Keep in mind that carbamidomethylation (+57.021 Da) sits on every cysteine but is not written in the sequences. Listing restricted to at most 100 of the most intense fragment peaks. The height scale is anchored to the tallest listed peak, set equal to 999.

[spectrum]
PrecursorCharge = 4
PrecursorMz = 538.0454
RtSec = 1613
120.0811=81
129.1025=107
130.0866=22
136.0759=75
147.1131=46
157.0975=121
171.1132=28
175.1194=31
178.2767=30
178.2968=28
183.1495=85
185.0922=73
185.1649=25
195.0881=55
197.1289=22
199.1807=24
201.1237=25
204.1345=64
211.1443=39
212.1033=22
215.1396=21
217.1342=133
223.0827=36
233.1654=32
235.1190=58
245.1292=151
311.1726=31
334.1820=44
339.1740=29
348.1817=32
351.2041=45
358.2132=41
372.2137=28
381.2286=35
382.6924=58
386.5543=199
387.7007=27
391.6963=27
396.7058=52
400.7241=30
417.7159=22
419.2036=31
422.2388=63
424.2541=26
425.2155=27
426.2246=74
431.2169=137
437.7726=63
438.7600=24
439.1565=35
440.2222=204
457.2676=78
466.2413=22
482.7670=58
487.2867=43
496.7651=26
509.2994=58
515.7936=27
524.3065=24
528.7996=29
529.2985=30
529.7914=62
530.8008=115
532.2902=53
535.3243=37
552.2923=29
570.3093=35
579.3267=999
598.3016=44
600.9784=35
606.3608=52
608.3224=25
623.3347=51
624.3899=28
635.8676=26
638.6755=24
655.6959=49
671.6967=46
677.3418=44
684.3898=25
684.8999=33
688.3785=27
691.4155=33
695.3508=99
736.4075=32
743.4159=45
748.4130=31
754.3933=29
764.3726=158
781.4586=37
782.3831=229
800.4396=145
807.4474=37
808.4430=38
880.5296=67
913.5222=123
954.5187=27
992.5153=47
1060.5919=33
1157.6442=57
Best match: SPPHIYSPIPFLGHAIAFGK
Chance of being right: 99%
PTMs: none
Molecular formula: C105H153N25O24
Calculated monoisotopic mass: 2148.1520 Da
Precursor mass error: +0.2 ppm
Matched intensity: 74%
Cleavages seen: 17 of 19
From protein: Lanosterol 14-alpha demethylase (Cyp51a1, Q8K0C4)
Position in protein: 60-79
Taxon: Mus musculus
Peak identities:
| m/z | ion |
|---|---|
| 120.0811 | immonium F |
| 129.1025 | y1-H2O |
| 130.0866 | y1-NH3 |
| 136.0759 | immonium Y |
| 147.1131 | y1 |
| 157.0975 | a2 |
| 171.1132 | internal LG |
| 183.1495 | internal PI-CO |
| 185.0922 | b2 |
| 195.0881 | internal GH |
| 204.1345 | y2 |
| 211.1443 | internal PI |
| 217.1342 | internal PF-CO |
| 235.1190 | internal PH |
| 245.1292 | internal PF |
| 339.1740 | b6-H2O²⁺ |
| 348.1817 | b6²⁺ |
| 351.2041 | y3 |
| 358.2132 | internal IPF |
| 372.2137 | y7²⁺ |
| 382.6924 | b7-H2O²⁺ |
| 386.5543 | y11³⁺ |
| 391.6963 | b7²⁺ |
| 400.7241 | y8²⁺ |
| 419.2036 | b4 |
| 422.2388 | y4 |
| 424.2541 | y12³⁺ |
| 431.2169 | b8-H2O²⁺ |
| 440.2222 | b8²⁺ |
| 457.2676 | y9²⁺ |
| 496.7651 | b9²⁺ |
| 530.8008 | y10²⁺ |
| 532.2902 | b5 |
| 535.3243 | y5 |
| 552.2923 | internal PFLGH |
| 579.3267 | y11²⁺ |
| 598.3016 | internal PHIYS |
| 606.3608 | y6 |
| 608.3224 | internal PPHIY |
| 635.8676 | y12²⁺ |
| 655.6959 | y18³⁺ |
| 677.3418 | b6-H2O |
| 684.3898 | y13²⁺ |
| 695.3508 | b6 |
| 743.4159 | y7 |
| 754.3933 | a7 |
| 764.3726 | b7-H2O |
| 782.3831 | b7 |
| 800.4396 | y8 |
| 913.5222 | y9 |
| 992.5153 | b9 |
| 1060.5919 | y10 |
| 1157.6442 | y11 |

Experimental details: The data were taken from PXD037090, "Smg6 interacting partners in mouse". This sample is of Mus musculus origin. Conditions of this sample: material: chromatoid body from testis; genotype: Smg6 germ-cell conditional knockout (Ngn3-Cre); extract: DDX4 immunoprecipitation (chromatoid body isolation). Digest: trypsin. Instrument and fragmentation method: LTQ Orbitrap Elite, HCD.